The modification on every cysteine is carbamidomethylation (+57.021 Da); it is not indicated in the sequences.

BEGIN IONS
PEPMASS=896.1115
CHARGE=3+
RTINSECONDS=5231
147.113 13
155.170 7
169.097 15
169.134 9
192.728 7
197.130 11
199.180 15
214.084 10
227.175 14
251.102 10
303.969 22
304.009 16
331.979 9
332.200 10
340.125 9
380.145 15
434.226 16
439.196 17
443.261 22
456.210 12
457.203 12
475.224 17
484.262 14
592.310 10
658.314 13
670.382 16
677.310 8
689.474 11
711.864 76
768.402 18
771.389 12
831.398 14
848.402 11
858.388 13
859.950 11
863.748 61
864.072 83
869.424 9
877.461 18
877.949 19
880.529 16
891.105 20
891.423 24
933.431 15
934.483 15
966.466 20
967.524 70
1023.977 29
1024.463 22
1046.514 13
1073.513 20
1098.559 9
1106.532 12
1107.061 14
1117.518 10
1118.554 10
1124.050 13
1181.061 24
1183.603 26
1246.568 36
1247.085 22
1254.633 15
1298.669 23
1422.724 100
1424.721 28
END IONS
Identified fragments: 1422.724 is y14; 711.864 is y14++; 967.524 is y9; 1183.603 is y11; 768.402 is y15++; 877.461 is y17++; 434.226 is y4; 1254.633 is y12; 933.431 is b10; 484.262 is y9++; 658.314 is y6; 147.113 is y1; 457.203 is b6-H2O; 771.389 is y7; 456.210 is internal-PAASE; 332.200 is internal-LFA; 214.084 is b3-H2O; 592.310 is y11++
Best hit: GSSGSVDETLFALPAASEPVIHSSAEK
Posterior probability: 90%
PTMs: none
Molecular formula: C116H184N30O43
Theoretical neutral mass: 2685.3134 Da
Explained intensity: 35%
Bond coverage: 10 of 26
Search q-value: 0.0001
Source protein: Reticulon (RTN4, F1N405)
Position in protein: 186-212
Measured neutral mass: 2685.313 Da

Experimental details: Taxon: Bos taurus. Recorded for this sample: material: hypothalamic arcuate nucleus. Cleaved with trypsin. The fragmentation method was HCD, and the measurements were made on Q Exactive HF.